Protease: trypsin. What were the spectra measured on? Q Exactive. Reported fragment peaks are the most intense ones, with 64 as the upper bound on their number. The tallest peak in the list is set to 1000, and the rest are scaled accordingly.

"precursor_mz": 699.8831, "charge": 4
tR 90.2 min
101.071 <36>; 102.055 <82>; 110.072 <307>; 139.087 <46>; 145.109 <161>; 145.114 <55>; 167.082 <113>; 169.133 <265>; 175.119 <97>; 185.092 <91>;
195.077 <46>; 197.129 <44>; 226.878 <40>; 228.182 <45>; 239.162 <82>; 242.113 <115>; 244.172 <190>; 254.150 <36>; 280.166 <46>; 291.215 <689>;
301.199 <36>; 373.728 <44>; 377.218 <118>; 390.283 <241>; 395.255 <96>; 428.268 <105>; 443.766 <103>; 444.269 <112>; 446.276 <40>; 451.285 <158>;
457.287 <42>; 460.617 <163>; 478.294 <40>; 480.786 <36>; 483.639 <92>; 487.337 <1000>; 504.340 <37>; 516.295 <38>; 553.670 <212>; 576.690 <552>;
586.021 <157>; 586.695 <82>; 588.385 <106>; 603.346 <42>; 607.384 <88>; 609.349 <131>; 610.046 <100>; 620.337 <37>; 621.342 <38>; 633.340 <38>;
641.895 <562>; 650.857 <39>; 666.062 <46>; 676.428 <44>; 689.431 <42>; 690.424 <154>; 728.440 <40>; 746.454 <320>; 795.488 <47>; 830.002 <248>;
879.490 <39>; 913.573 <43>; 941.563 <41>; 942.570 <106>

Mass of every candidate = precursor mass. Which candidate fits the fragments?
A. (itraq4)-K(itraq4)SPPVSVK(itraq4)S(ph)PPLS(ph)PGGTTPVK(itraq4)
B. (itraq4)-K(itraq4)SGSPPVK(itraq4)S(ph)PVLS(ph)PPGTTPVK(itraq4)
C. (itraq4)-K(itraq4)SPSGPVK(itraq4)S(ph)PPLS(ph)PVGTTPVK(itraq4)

Option: C; peptide: (itraq4)-K(itraq4)SPSGPVK(itraq4)S(ph)PPLS(ph)PVGTTPVK(itraq4). In terms of matched b and y ions, the counts are 10 for A, 11 for B and 13 for C.

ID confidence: high
Peak annotations:
y3: 487.337
y1: 291.215
b9-H3PO4++: 641.895
y6: 746.454
internal-PV-CO: 169.133
y2: 390.283
y3++: 244.172
cleaved tag: 145.109
b10-H3PO4++: 690.424
internal-PSG: 242.113
internal-SP-H2O: 167.082
y4: 588.385
y8: 942.570
internal-SP: 185.092
b8++: 607.384
b12-H3PO4++: 795.488
y6++: 373.728
internal-PV: 197.129
a7: 913.573
y5: 689.431
b7: 941.563
y6-H2O: 728.440
y14-H3PO4++: 879.490
b2: 504.340
internal-GPV: 254.150
b3++: 301.199